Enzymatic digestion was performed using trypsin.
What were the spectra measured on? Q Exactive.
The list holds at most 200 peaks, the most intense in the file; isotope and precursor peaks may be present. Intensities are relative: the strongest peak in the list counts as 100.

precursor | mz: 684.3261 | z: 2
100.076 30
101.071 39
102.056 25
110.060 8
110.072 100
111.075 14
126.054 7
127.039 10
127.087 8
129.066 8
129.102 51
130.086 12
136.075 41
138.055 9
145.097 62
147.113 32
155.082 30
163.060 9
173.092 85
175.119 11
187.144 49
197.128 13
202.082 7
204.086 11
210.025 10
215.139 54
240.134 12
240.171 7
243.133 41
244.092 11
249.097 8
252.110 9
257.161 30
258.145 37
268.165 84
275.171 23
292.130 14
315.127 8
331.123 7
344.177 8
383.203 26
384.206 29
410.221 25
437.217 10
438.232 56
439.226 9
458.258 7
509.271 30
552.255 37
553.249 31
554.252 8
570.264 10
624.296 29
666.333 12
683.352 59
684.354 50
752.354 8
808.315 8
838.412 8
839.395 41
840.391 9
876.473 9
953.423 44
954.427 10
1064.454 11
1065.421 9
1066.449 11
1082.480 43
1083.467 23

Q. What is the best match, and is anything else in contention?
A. ATIENSQDAYQK
Match confidence: very high

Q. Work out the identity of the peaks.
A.
101.071  imm(Q)
102.056  imm(E)
129.102  y(1)-H2O
130.086  y(1)-NH3
136.075  imm(Y)
145.097  a(2)
147.113  y(1)
155.082  b(2)-H2O
173.092  b(2)
187.144  int(TI-CO)
197.128  int(TI-H2O)
202.082  int(NS)
215.139  int(TI)
243.133  int(IE)
244.092  int(EN)
257.161  y(2)-H2O
258.145  y(2)-NH3
268.165  b(3)-H2O
275.171  y(2)
292.130  int(YQ)
315.127  int(QDA)
331.123  int(ENS)
438.232  y(3)
509.271  y(4)
624.296  y(5)
752.354  y(6)
839.395  y(7)
840.391  y(7) 13C
953.423  y(8)
954.427  y(8) 13C
1064.454  y(9)-H2O
1082.480  y(9)